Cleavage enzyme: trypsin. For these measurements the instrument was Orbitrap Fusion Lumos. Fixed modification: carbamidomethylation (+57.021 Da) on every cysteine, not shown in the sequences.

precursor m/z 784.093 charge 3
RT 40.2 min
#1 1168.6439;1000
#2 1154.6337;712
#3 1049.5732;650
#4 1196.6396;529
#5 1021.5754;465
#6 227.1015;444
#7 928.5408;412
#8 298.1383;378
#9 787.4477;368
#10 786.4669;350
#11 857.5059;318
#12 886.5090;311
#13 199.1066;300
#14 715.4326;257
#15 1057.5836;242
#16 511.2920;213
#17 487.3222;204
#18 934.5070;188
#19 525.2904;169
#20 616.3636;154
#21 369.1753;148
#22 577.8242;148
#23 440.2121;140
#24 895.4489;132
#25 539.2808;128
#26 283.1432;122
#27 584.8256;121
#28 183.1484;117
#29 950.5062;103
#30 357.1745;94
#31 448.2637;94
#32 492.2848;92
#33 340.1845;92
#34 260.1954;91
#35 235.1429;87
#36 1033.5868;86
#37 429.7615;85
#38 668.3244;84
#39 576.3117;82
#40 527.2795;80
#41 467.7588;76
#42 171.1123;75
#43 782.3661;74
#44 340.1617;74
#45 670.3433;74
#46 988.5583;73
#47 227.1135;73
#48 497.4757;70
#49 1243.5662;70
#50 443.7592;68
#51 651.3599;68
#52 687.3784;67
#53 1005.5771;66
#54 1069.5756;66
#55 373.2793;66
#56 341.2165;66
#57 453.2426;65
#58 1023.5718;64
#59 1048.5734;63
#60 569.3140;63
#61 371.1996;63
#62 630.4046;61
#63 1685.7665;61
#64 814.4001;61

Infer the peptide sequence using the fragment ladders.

A precursor at m/z 784.093 with charge 3+ means a neutral mass of 2349.257 Da.

In the y series, reading runs from the C-terminus and begins at water plus a proton (19.018):
y2 260.1954: +241.1776 = perhaps K + L/I (order unknown)
y3 373.2793: +113.0839 = L/I
y4 487.3222: +114.0429 = N
y5 616.3636: +129.0414 = E
y6 715.4326: +99.0690 = V
y7 786.4669: +71.0343 = A
y8 857.5059: +71.0390 = A
y9 928.5408: +71.0349 = A
y10 1057.5836: +129.0428 = E
y11 1154.6337: +97.0501 = P
Subtracting the last y ion from MH+: 1195.63 = residues not identified by this step

The b series is read from the N-terminus and starts from a proton (1.007):
b? 448.2637: +447.2564 = residues not identified by this step
b? 787.4477: +339.1840 = residues not identified by this step
b? 886.5090: +99.0613 = V
b? 1049.5732: +163.0642 = Y
b? 1196.6396: +147.0664 = F

Combined: {447.2564}{339.1840}VYFPEAAAVENL{241.1776}. These steps give only the mass of each gap. Mass does not tell L from I, so L stands for either.

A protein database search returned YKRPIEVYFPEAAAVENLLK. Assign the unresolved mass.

447.2564: YKR, 447.259 by calculation
339.1840: PIE, 339.179 by calculation
241.1776: LK, 241.179 by calculation
Its calculated mass is 2349.273 Da, and the precursor gives 2349.257.

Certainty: almost certain
Annotated peaks: y2 260.20, y3 373.28, y4 487.32, y5 616.36, y6 715.43, y7 786.47, y8 857.51, y9 928.54, y10 1057.58, y11 1154.63, y11++ 577.82, y12++ 651.36, b3 448.26, b6 787.45, b7 886.51, b7++ 443.76, b8 1049.57, b8++ 525.29, b9 1196.64, y11-NH3++ 569.31, a8 1021.58, a9 1168.64, int AV 171.11, int PE-CO 199.11, int PE 227.10, int PEA 298.14, int PIE 340.18, int NLL 341.22, int ENL 357.17, int PEAA 369.18, int PEAAA 440.21, int PEAAAV 539.28